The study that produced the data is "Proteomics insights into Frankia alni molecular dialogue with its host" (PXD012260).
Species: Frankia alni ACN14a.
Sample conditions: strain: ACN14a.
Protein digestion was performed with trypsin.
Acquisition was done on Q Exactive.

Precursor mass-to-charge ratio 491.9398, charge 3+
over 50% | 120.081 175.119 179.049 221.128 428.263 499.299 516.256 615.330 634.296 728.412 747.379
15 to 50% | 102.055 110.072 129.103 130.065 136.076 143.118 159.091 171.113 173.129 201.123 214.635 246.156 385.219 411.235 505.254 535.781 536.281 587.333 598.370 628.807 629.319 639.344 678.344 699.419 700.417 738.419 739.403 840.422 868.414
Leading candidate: IGAVDFATTVAPGVR
Assignment confidence: fairly confident, 90%
Other candidates: none in contention
Monoisotopic mass: 1472.7987 Da
Precursor mass error: -0.8 ppm
Share of listed intensity explained: 32%
Protein match: Ion-transporting ATPase (FRAAL6550, Q0RBL1)
Location: 131-145
Taxon: Frankia alni
Ions assigned: F immonium at 120.08, a2 at 143.12, b2 at 171.11, y1 at 175.12, y4 2+ at 214.64, y4-NH3 at 411.24, y4 at 428.26, y5 at 499.30, y6 at 598.37, y7 at 699.42
Likely also present: RLDMVLIEC[Carbamidomethyl]VAR [z=3] - y2 at 246.16, b3 at 385.22, y4 at 505.25, b5 at 615.33, y5 at 634.30, b6 at 728.41, y6 at 747.38